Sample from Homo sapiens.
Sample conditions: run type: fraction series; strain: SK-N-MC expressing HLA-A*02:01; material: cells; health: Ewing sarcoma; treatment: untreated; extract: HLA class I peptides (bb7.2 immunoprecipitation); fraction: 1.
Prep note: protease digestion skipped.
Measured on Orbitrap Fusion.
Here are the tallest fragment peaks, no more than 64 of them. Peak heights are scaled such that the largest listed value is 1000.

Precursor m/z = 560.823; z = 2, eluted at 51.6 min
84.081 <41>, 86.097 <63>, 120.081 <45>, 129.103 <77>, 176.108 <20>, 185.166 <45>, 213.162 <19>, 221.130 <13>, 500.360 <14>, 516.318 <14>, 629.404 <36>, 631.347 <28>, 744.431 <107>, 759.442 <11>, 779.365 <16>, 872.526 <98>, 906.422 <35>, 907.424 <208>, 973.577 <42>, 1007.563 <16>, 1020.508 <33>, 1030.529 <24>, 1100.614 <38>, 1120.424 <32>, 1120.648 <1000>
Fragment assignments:
500.360,y(4)
629.404,y(5)
744.431,y(6)
872.526,y(7)
973.577,y(8)
221.130,a(2)
1120.648,precursor
84.081,immonium K-NH3
86.097,immonium L/I
120.081,immonium F
Possible identities:
1) FTKDEVIRL, 99%
Modifications: none; Elemental formula: C51H85N13O15; Cleavages seen: 5 of 8; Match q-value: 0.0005; Protein match: Transcription factor MafB (MAFB, Q9Y5Q3); Location: 231-239; Protein's organism: Homo sapiens; Order not shown by the fragments: V6-L9